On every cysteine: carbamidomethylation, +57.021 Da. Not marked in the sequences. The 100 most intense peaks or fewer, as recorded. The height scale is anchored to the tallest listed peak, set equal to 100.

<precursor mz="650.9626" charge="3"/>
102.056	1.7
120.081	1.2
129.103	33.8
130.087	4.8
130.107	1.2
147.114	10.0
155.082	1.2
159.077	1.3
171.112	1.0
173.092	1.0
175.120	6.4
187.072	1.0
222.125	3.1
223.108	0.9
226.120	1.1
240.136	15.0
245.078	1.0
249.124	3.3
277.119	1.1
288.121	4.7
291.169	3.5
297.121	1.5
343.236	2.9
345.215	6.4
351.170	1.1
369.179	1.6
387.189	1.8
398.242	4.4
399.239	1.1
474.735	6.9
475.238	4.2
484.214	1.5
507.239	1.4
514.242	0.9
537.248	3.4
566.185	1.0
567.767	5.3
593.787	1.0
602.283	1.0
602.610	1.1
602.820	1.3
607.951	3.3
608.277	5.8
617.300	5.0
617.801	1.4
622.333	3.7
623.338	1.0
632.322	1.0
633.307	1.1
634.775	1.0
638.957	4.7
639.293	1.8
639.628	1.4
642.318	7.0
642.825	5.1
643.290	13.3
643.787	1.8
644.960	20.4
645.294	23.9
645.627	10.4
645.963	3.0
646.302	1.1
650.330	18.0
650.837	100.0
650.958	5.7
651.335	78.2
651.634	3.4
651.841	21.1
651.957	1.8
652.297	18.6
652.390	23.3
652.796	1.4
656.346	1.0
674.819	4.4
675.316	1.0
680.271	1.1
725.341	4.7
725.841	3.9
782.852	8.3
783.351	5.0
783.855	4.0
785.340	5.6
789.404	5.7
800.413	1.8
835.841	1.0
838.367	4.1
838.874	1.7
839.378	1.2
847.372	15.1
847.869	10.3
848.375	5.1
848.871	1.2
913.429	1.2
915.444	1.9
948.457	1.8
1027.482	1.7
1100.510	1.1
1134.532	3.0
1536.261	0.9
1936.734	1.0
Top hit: EKEDTDVADGCRETPTK
Estimated probability: 90%
Modified residues: only the fixed ones
Species: Homo sapiens
Observed mass: 1949.866 Da
Stretches of unproven order: A8-D9, G10-T14, P15-T16
Annotated peaks: 147.114 (y1), 345.215 (y3), 948.457 (y8), 474.735 (y8^2), 1134.532 (y10), 567.767 (y10^2), 617.300 (y11^2), 674.819 (y12^2), 725.341 (y13^2), 782.852 (y14^2), 847.372 (y15^2), 607.951 (y16^3), 387.189 (b3), 129.103 (y1-18), 130.087 (y1-17), 838.367 (y15-18^2), 240.136 (b2-18), 369.179 (b3-18), 680.271 (b12-17^2), 102.056 (a1), 644.960 (prec-18^3), 159.077 (AD-28 internal), 171.112 (VA internal), 187.072 (AD internal), 245.078 (ED internal), 130.107 (y1-18 M+1), 475.238 (y8^2 M+1), 617.801 (y11^2 M+1), 645.294 (prec-18^3 M+1), 645.627 (prec-18^3 M+2), 645.963 (prec-18^3 M+3), 675.316 (y12^2 M+1), 725.841 (y13^2 M+1), 783.351 (y14^2 M+1), 783.855 (y14^2 M+2), 838.874 (y15-18^2 M+1), 839.378 (y15-18^2 M+2), 847.869 (y15^2 M+1), 848.375 (y15^2 M+2), 848.871 (y15^2 M+3)

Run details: The material is from Homo sapiens. Sample conditions: material: cell line; clinical group: cervical cancer; strain: ME180. Peptides were produced with trypsin as the protease. Acquired with HCD fragmentation.